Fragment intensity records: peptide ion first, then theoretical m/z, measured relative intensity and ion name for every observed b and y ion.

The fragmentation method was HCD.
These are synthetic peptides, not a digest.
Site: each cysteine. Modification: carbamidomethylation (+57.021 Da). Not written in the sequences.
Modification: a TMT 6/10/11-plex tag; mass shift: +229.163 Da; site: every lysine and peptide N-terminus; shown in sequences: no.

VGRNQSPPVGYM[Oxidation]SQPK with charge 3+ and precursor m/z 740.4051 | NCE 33
237.168; 0.04 <y2(2+)>
271.684; 0.02 <b3(2+)>
328.706; 0.03 <b4(2+)>
329.239; 0.05 <b1>
376.276; 0.11 <y1>
392.735; 0.05 <b5(2+)>
436.251; 0.17 <b6(2+)>
473.328; 1.00 <y2>
484.777; 0.09 <b7(2+)>
533.304; 0.12 <b8(2+)>
582.838; 0.24 <b9(2+)>
601.387; 0.08 <y3>
611.349; 0.17 <b10(2+)>
626.334; 0.02 <y9(2+)>
656.404; 0.02 <b4>
674.860; 0.16 <y10(2+)>
688.419; 0.23 <y4>
692.880; 0.26 <b11(2+)>
766.398; 0.14 <b12(2+)>
784.463; 0.02 <b5>
809.914; 0.04 <b13(2+)>
835.455; 0.04 <y5>
871.495; 0.09 <b6>
873.943; 0.11 <b14(2+)>
945.988; 0.02 <y15(2+)>
998.518; 0.01 <y6>
1055.539; 0.04 <y7>
1164.669; 0.03 <b9>
1221.690; 0.02 <b10>
1251.661; 0.01 <y9>

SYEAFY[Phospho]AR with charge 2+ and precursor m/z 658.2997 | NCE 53
175.119; 1.00 <y1>
246.156; 0.18 <y2>
317.202; 0.58 <b1>
480.266; 0.31 <b2>
489.186; 0.04 <y3>
609.308; 0.68 <b3>
636.254; 0.02 <y4>
680.345; 0.21 <b4>
707.291; 0.05 <y5>
827.414; 0.02 <b5>

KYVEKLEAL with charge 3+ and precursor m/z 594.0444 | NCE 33
132.102; 0.14 <y1>
203.139; 0.14 <y2>
294.218; 0.86 <b1(2+)>
375.749; 0.71 <b2(2+)>
425.284; 1.00 <b3(2+)>
489.805; 0.79 <b4(2+)>
668.434; 0.29 <b5(2+)>
724.976; 0.14 <b6(2+)>
789.497; 0.29 <b7(2+)>
802.524; 0.29 <y5>
825.016; 0.14 <b8(2+)>
931.566; 0.36 <y6>
1030.635; 0.14 <y7>
1193.698; 0.21 <y8>

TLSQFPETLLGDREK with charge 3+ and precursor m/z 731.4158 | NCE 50
331.218; 1.00 <b1>
376.276; 0.41 <y1>
444.302; 0.58 <b2>
505.318; 0.24 <y2>
531.334; 0.66 <b3>
580.845; 0.02 <y8(2+)>
659.393; 0.76 <b4>
661.419; 0.22 <y3>
693.893; 0.03 <y10(2+)>
776.446; 0.03 <y4>
806.461; 0.30 <b5>
833.468; 0.06 <y5>
903.514; 0.02 <b6>
946.552; 0.05 <y6>
1032.556; 0.04 <b7>
1059.636; 0.03 <y7>
1133.604; 0.02 <b8>
1160.684; 0.04 <y8>
1289.726; 0.02 <y9>
1386.779; 0.08 <y10>
1533.847; 0.01 <y11>